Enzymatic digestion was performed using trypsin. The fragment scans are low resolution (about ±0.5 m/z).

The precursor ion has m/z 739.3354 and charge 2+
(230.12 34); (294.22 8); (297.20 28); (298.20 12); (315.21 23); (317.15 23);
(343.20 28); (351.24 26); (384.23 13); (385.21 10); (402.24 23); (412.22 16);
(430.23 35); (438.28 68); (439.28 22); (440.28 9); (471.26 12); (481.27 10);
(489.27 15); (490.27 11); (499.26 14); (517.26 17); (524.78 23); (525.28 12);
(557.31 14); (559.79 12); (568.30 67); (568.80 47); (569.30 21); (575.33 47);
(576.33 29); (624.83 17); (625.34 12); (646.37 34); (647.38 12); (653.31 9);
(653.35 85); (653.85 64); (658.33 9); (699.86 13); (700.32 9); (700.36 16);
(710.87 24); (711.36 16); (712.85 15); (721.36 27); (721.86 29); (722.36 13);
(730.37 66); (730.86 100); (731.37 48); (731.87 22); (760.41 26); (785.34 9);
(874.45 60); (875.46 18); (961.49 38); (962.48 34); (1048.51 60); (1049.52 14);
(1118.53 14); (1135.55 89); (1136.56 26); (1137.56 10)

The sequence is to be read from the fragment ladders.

The 2+ precursor at m/z 739.3354 corresponds to a neutral mass of 1476.656 Da.

y series, read from the C-terminus, beginning at water plus a proton (19.018):
y2 294.22: +275.20 = a gap, perhaps C(+57.02) + D, or F + K/Q, or K/Q + M(+15.99)
y3 351.24: +57.02 = G
y4 438.28: +87.04 = S
y5 575.33: +137.05 = H
y6 646.37: +71.04 = A
y7 760.41: +114.04 = N
y8 874.45: +114.04 = N
y9 961.49: +87.04 = S
y10 1048.51: +87.02 = S
y11 1135.55: +87.04 = S
Taking the last y ion from MH+ leaves 342.11 = a gap, perhaps R + W

b ions, from the N-terminus, starting at a proton (1.007):
b ion 230.12: +229.11 = a gap, perhaps D + N, or K/Q + T
b ion 343.20: +113.08 = L/I
b ion 430.23: +87.03 = S
b ion 517.26: +87.03 = S

That gives [229.11 Da]LSSSNNAHSG[275.20 Da]; these steps do not settle the rest. L is written for L/I.

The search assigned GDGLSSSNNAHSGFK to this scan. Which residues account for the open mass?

Gap 229.11 -> GDG (229.070)
Gap 275.20 -> FK (275.163)
The whole peptide comes to 1476.659 Da, against 1476.656 measured.

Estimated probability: 0.99
Fragment assignments: 230.12 b3 | 294.22 y2 | 315.21 a4 | 343.20 b4 | 351.24 y3 | 402.24 a5 | 412.22 b5-18 | 430.23 b5 | 438.28 y4 | 439.28 y4 iso1 | 481.27 y9^2+ | 489.27 a6 | 499.26 b6-18 | 517.26 b6 | 524.78 y10^2+ | 557.31 y5-18 | 568.30 y11^2+ | 575.33 y5 | 624.83 y12^2+ | 646.37 y6 | 647.38 y6 iso1 | 653.35 y13^2+ | 700.36 b8-18 | 710.87 y14^2+ | 730.37 prec-18^2+ | 760.41 y7 | 874.45 y8 | 875.46 y8 iso1 | 961.49 y9 | 1048.51 y10 | 1049.52 y10 iso1 | 1118.53 y11-17 | 1135.55 y11 | 1136.56 y11 iso1